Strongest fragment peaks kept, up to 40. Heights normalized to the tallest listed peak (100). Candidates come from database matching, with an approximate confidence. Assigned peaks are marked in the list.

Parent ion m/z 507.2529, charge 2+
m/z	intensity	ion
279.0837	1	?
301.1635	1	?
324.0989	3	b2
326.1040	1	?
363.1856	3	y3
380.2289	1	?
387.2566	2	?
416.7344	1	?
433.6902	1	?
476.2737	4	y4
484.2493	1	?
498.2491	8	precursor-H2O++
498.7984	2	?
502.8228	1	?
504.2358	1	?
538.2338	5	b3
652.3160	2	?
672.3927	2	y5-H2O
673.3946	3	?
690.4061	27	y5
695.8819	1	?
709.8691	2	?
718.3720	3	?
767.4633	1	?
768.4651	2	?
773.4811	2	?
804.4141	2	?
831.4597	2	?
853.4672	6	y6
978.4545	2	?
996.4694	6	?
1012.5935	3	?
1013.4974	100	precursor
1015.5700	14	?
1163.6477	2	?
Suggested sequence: C(cam)YK(hib)LTDK
Confidence in the match: probable
Modified residues: carbamidomethylation on C1 and hydroxyisobutyrylation on K3; Theoretical neutral mass: 1012.4899 Da; Mass error: +1.3 ppm; Organism: Mus musculus; Order not fixed by the main ion series: T5-K7

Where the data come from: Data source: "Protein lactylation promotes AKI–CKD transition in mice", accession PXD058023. Derived from Mus musculus. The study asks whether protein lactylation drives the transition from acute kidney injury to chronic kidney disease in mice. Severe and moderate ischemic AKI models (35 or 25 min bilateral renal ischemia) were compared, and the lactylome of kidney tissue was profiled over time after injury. Proteolytic enzyme: trypsin. Which instrument? timsTOF Pro. Multiply charged fragments may be listed at their singly charged m/z, since the data were charge-deconvoluted.